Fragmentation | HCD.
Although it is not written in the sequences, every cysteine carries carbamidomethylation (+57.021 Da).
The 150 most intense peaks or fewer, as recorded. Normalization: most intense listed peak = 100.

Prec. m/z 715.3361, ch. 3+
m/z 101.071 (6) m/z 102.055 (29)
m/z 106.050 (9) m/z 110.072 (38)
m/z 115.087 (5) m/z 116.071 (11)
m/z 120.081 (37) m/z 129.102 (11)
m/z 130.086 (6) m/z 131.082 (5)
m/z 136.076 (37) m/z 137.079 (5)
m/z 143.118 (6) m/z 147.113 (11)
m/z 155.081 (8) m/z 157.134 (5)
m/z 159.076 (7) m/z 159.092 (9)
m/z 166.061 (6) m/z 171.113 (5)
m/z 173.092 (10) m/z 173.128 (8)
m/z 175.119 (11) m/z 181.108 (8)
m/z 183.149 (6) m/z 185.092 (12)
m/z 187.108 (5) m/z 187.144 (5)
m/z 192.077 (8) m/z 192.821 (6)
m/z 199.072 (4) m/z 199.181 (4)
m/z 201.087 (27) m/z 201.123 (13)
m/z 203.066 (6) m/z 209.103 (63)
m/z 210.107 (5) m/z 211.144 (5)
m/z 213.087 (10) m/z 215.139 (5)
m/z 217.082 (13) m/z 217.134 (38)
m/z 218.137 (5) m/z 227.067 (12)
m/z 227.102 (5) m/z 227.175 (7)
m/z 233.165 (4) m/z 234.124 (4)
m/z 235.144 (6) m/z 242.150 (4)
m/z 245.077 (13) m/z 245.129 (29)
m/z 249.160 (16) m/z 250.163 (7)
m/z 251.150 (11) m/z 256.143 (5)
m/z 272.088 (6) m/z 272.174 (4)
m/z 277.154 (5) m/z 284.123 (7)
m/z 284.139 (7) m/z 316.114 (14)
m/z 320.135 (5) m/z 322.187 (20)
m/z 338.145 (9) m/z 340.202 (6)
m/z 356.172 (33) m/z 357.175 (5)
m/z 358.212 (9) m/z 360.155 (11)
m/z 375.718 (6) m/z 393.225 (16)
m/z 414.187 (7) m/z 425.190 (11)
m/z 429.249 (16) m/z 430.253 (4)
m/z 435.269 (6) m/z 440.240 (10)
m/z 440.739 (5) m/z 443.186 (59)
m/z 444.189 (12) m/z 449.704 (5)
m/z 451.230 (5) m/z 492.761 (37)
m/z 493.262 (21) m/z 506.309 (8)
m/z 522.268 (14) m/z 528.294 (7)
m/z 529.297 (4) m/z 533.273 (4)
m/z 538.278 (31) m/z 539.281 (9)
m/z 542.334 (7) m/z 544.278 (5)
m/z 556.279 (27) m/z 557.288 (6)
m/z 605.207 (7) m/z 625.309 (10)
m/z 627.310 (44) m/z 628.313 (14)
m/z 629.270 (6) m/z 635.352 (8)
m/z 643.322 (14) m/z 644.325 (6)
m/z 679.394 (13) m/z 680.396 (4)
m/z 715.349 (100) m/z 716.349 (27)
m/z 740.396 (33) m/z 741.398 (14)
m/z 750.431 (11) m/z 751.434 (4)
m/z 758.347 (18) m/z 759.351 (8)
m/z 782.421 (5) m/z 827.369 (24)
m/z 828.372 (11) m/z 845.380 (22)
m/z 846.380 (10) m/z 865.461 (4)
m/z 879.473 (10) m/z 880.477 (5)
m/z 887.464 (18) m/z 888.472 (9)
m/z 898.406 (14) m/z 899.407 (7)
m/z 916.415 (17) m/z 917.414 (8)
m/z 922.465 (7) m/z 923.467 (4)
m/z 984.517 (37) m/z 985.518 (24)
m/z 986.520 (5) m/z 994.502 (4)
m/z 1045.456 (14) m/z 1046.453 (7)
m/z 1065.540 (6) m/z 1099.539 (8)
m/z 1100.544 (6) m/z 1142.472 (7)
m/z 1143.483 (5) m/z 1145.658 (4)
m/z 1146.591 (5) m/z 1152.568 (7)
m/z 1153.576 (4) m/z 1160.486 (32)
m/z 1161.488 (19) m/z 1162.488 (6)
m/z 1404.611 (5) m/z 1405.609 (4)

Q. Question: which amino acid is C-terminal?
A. S (serine).

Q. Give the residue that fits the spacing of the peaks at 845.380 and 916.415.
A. The interval measures 71.035 and matches alanine (A), residue mass 71.037.

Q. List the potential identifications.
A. AHFSISN[+0.9840]SAEDPFIAIHAES
Estimated probability: 99%

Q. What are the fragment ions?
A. 102.055 is imm E | 106.050 is y1 | 110.072 is imm H | 120.081 is imm F | 131.082 is SA-28 internal | 159.076 is SA internal | 173.092 is AE-28 internal | 173.128 is SI-28 internal | 181.108 is a2 | 185.092 is DP-28 internal | 201.087 is AE internal | 201.123 is SI internal | 203.066 is SN[+0.9840] internal | 209.103 is b2 | 210.107 is b2 isotope | 213.087 is DP internal | 217.082 is y2-18 | 217.134 is PF-28 internal | 218.137 is PF-28 internal isotope | 227.067 is ED-18 internal | 245.077 is ED internal | 245.129 is PF internal | 251.150 is IH internal | 316.114 is AED internal | 320.135 is HAE-18 internal | 322.187 is AIH internal | 338.145 is HAE internal | 356.172 is b3 | 357.175 is b3 isotope | 358.212 is PFI internal | 360.155 is DPF internal | 393.225 is AIHA internal | 414.187 is b8-18^2+ | 425.190 is b4-18 | 429.249 is PFIA internal | 430.253 is PFIA internal isotope | 435.269 is IAIH internal | 443.186 is y4 | 444.189 is y4 isotope | 449.704 is b9-18^2+ | 451.230 is IHAE internal | 492.761 is y9^2+ | 493.262 is y9^2+ isotope | 538.278 is b5-18 | 539.281 is b5-18 isotope | 542.334 is PFIAI internal | 625.309 is b6-18 | 627.310 is y6 | 628.313 is y6 isotope | 629.270 is b12^2+ | 643.322 is b6 | 644.325 is b6 isotope | 679.394 is PFIAIH internal | 680.396 is PFIAIH internal isotope | 740.396 is y7 | 741.398 is y7 isotope | 758.347 is b7 | 759.351 is b7 isotope | 827.369 is b8-18 | 828.372 is b8-18 isotope | 845.380 is b8 | 846.380 is b8 isotope | 887.464 is y8 | 888.472 is y8 isotope | 898.406 is b9-18 | 899.407 is b9-18 isotope | 916.415 is b9 | 917.414 is b9 isotope | 984.517 is y9 | 985.518 is y9 isotope | 986.520 is y9 2nd isotope | 1045.456 is b10 | 1046.453 is b10 isotope | 1099.539 is y10 | 1100.544 is y10 isotope | 1142.472 is b11-18 | 1143.483 is b11-18 isotope | 1160.486 is b11 | 1161.488 is b11 isotope | 1162.488 is b11 2nd isotope | 1404.611 is b13 | 1405.609 is b13 isotope

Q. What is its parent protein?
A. Pancreatic alpha-amylase (AMY2A, P04746), residues 490 to 509; number of other genes with the same peptide: 4.

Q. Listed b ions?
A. b2, b3, b6, b7, b8, b9, b10, b11, b12 and b13.

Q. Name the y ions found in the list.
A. y1, y4, y6, y7, y8, y9 and y10.